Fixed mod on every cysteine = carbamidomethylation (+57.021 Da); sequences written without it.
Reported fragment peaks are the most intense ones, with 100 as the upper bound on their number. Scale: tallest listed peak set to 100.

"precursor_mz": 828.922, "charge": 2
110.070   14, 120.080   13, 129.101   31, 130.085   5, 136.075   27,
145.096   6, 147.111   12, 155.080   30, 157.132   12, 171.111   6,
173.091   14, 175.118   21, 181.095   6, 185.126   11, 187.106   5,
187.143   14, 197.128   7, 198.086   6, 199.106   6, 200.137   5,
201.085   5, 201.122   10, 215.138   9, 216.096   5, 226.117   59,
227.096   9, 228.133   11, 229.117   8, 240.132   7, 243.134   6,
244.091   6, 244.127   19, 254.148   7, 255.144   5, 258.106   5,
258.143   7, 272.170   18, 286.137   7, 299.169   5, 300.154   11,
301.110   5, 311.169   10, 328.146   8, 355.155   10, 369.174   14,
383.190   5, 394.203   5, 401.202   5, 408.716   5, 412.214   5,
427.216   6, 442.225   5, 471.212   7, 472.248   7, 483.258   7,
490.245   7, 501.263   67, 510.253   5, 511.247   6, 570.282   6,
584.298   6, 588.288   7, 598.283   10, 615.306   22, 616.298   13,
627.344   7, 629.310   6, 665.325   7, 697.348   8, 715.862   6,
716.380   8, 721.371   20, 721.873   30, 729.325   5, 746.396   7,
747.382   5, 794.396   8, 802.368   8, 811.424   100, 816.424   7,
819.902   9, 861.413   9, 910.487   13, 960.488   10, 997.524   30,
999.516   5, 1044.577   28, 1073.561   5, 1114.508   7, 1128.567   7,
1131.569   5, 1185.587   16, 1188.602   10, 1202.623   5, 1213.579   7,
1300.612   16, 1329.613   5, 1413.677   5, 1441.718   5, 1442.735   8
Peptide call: ATALDGMSVPVNPGAEK, 99%
PTMs: none | Monoisotopic mass: 1655.8189 Da | Cleavages seen: 11 of 16 | Precursor neutral mass: 1655.829 Da
Explained peaks: 129.10 [y1-H2O] | 130.09 [y1-NH3] | 145.10 [a2] | 147.11 [y1] | 155.08 [b2-H2O] | 157.13 [int. AL-CO] | 173.09 [b2] | 185.13 [int. AL] | 187.11 [int. SV] | 197.13 [int. VP] | 201.09 [int. AE] | 201.12 [int. LD-CO] | 226.12 [b3-H2O] | 229.12 [int. LD] | 244.13 [b3] | 258.11 [int. GAE] | 258.14 [y2-H2O] | 286.14 [int. LDG] | 300.15 [int. ALD] | 311.17 [int. PVN] | 401.20 [int. TALD] | 501.26 [y5] | 511.25 [b6-H2O] | 598.28 [y6-NH3] | 615.31 [y6] | 697.35 [y7-NH3] | 729.33 [b8-H2O] | 794.40 [y8-NH3] | 811.42 [y8] | 819.90 [p-H2O 2+] | 910.49 [y9] | 997.52 [y10] | 1128.57 [y11] | 1185.59 [y12] | 1300.61 [y13]

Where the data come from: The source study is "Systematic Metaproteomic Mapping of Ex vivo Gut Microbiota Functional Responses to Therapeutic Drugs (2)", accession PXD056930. Sample conditions: organism: human gut metagenome; material: feces (ex vivo cultured gut microbiota). Enzyme: trypsin. Tandem mass spectra were obtained on Orbitrap Exploris 480 by means of HCD fragmentation.